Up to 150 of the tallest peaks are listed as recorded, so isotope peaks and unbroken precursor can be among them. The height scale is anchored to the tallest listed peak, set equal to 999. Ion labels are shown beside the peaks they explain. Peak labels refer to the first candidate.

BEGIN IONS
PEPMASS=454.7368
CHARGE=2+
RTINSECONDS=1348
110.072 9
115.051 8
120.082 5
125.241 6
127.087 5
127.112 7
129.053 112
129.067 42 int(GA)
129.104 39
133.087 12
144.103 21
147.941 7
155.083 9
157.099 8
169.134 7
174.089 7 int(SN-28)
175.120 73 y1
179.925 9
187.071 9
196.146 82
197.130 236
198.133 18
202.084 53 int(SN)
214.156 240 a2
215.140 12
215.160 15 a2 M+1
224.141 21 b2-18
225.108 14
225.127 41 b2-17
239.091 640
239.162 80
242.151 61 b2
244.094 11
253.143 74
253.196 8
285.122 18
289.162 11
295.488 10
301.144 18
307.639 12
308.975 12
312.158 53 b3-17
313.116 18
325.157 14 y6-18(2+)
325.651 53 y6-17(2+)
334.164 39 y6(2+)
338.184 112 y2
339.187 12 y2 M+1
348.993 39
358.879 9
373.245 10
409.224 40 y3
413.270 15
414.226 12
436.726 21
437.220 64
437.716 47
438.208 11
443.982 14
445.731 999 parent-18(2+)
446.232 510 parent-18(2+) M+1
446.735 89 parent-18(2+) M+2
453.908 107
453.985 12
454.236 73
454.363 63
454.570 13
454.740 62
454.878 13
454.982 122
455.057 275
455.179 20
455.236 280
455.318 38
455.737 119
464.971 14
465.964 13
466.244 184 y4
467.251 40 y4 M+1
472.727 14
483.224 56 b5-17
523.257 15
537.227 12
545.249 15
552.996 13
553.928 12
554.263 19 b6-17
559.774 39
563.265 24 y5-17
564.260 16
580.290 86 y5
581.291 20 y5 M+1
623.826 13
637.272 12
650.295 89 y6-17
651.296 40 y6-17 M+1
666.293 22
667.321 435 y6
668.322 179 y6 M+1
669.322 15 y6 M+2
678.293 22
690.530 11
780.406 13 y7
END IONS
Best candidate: QISNGAYR (prob. 99%)
Mods: none
Molecular formula: C38H61N13O13
Precursor mass error: +8.7 ppm
Intensity explained: 53%
Cleavages seen: 7 of 7
Protein: NUAK family SNF1-like kinase 2 (NUAK2, Q9H093)
Protein positions: 261-268
Species: Homo sapiens
Measured neutral mass: 907.459 Da
Order not shown by the fragments: none

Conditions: Sample organism: Homo sapiens. Digestion of the proteins employed trypsin. Fragment ions were generated by HCD.